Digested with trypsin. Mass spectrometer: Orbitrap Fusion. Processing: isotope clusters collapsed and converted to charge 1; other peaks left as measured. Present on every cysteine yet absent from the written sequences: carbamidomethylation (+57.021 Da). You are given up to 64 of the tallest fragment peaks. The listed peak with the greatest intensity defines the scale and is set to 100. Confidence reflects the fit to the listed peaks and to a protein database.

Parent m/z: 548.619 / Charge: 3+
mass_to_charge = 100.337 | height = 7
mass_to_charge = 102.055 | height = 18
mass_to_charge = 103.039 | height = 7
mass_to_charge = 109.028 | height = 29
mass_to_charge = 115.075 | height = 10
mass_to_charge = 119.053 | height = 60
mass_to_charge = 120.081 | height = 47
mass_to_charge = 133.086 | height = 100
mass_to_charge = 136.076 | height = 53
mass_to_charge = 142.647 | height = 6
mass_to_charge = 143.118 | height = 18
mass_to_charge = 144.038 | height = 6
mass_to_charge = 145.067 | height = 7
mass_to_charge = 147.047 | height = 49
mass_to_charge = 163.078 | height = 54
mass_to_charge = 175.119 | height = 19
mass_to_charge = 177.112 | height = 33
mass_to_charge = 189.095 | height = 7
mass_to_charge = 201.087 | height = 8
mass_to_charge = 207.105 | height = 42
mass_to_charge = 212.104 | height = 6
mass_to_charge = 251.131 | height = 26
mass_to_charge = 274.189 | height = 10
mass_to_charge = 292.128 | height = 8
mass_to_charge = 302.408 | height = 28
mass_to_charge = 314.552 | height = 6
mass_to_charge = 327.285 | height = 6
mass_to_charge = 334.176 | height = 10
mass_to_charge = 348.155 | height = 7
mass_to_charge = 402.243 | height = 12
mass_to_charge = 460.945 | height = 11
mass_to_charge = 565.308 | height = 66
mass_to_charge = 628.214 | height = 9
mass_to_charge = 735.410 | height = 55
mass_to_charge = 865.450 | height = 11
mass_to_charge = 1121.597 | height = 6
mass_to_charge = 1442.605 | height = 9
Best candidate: YGLFEVAEGIYQVR, probability 90%
Modifications: none
Molecular formula: C77H114N18O22
Matched intensity: 34%
Bonds covered: 6 of 13
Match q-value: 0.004
Precursor neutral mass: 1642.835 Da
Order taken from the database: Y1-L3, F4-E8, G9-I10
Explained peaks: 175.119 y1; 274.189 y2; 402.243 y3; 565.308 y4; 735.410 y6; 334.176 b3; 102.055 imm E; 120.081 imm F; 136.076 imm Y